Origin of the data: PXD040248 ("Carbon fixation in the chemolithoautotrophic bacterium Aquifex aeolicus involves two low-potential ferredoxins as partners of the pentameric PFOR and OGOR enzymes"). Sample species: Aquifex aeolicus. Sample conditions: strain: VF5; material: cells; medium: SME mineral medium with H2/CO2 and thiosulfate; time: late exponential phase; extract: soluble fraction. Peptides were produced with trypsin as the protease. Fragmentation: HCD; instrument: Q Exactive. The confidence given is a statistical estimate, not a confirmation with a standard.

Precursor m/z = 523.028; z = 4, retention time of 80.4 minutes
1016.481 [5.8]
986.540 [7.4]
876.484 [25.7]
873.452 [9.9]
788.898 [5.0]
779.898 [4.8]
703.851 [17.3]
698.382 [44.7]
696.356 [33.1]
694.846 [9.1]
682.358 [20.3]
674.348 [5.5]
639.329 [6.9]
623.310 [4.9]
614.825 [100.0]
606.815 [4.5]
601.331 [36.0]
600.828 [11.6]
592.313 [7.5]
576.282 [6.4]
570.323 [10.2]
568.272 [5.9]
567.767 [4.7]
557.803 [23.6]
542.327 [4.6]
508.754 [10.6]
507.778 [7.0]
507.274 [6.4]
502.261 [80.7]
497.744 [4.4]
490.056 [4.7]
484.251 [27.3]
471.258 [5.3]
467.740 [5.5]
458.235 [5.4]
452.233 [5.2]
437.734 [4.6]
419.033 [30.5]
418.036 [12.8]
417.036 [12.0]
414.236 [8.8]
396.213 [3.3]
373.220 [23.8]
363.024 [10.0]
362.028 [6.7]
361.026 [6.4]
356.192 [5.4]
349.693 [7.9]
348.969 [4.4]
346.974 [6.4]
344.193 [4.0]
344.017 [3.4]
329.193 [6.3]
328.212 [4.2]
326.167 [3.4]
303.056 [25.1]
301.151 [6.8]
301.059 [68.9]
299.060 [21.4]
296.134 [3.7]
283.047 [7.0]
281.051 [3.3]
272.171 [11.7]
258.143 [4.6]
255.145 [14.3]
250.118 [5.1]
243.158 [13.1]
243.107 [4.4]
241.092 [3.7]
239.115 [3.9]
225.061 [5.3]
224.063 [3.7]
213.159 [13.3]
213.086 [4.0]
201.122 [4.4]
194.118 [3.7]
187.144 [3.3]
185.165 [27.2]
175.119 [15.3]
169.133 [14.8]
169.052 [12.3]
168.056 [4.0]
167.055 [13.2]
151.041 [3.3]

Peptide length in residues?
It has 18 residues.

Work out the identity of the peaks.
175.119  y1 +R
272.171  y2 +P
373.220  y3 +T
502.261  y4 +E
601.331  y5 +V
698.382  y6 +P
349.693  y6++
213.159  b2 +VI
623.310  b6
873.452  b8 +IH
986.540  b9 +I
557.803  b10++ +Q
614.825  b11++ +N
696.356  b12++ +Y
255.145  y2-NH3
356.192  y3-NH3
484.251  y4-H2O
185.165  a2
243.107  int. QN
296.134  int. TGH

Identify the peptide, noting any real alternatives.
VITGHDIHIQNYPVETPR, 99%

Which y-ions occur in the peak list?
y1, y2, y3, y4, y5 and y6.

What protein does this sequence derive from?
Glycosidase (aq_1142, O67215), residues 32 to 49.

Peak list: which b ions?
b2, b6, b8, b9, b10, b11 and b12.

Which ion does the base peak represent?
That peak, m/z 614.825, is b11++: the first 11 residues (VITGHDIHIQN), charge 2+.